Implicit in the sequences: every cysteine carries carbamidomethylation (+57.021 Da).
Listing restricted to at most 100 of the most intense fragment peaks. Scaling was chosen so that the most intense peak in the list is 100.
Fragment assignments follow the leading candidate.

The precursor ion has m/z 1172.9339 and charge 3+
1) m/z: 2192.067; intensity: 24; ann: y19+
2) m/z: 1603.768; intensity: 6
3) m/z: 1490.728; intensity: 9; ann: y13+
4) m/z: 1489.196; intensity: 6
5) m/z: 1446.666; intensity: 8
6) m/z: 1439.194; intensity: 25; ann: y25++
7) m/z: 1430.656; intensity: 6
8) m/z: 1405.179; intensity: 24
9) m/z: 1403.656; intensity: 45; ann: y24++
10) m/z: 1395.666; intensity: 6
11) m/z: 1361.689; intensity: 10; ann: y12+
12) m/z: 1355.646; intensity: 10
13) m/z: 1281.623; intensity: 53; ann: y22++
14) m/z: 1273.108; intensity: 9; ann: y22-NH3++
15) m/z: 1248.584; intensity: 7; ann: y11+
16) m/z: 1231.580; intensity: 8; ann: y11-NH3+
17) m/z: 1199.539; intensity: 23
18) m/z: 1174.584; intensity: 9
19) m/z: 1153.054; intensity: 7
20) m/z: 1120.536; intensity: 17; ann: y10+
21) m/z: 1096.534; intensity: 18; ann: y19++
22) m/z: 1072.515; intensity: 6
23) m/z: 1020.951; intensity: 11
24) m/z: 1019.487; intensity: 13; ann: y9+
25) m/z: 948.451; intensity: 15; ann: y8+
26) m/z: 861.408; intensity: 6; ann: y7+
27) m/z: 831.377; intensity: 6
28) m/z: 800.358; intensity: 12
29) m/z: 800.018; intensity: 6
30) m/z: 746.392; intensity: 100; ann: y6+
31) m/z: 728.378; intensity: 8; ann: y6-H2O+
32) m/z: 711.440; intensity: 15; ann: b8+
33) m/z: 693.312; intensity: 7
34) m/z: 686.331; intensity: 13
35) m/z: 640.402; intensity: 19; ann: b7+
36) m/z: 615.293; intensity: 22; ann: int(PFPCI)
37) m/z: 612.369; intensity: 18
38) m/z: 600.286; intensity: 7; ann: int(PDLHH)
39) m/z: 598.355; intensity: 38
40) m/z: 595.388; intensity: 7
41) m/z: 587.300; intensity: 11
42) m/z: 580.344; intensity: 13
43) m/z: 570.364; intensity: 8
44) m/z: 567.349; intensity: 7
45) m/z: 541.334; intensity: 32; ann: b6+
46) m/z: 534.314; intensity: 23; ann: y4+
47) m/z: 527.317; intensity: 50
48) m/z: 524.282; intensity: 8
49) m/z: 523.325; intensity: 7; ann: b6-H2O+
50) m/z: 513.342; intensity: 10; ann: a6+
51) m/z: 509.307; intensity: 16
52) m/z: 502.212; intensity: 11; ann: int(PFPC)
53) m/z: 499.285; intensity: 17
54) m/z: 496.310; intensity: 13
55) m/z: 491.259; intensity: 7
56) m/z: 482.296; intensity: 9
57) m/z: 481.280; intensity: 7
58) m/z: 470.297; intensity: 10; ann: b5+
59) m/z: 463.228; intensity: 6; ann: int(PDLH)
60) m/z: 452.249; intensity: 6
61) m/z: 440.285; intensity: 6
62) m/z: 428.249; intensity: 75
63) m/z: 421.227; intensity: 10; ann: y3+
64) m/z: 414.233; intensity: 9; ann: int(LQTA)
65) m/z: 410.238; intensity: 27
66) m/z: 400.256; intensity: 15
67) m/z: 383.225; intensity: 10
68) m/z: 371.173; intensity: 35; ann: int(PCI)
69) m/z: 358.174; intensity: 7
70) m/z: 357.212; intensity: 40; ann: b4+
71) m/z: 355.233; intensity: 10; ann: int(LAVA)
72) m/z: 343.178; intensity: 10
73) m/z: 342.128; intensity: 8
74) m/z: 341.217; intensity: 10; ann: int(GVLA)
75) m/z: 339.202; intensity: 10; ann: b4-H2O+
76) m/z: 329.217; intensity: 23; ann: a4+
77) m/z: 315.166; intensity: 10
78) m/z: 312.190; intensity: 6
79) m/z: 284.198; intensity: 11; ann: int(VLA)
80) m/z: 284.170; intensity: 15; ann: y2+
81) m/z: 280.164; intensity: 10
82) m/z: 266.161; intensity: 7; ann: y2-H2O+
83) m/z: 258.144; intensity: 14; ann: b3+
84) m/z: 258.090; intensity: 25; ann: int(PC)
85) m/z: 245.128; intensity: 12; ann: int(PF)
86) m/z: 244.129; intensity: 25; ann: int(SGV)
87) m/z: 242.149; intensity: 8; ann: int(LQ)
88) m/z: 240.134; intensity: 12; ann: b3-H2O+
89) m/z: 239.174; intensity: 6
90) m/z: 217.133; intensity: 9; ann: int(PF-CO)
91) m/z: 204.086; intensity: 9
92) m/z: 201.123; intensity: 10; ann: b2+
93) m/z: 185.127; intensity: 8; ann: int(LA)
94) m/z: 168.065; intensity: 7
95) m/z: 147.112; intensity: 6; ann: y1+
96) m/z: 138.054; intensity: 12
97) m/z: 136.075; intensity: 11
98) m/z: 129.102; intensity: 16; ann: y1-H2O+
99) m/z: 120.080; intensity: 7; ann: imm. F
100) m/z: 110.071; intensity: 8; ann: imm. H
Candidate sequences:
- ISGVLAVAPFPCIPESQFLELQTASDPDLHHK | almost certain
Elemental formula: C159H246N40O48S; Monoisotopic mass: 3515.7759 Da; Precursor error: +1.1 ppm; Cleavages seen: 21 of 31; Source protein: Protein SPATA31F1 (SPATA31F1, Q6ZU69); Residues: 704-735; Neutral mass: 3515.780 Da

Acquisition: The sample was taken from Homo sapiens. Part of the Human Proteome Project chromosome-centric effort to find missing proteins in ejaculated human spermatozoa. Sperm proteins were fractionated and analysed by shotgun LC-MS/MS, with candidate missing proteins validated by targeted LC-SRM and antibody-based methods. The sample: material: ejaculated spermatozoa. The protease here was trypsin. Fragmented using HCD.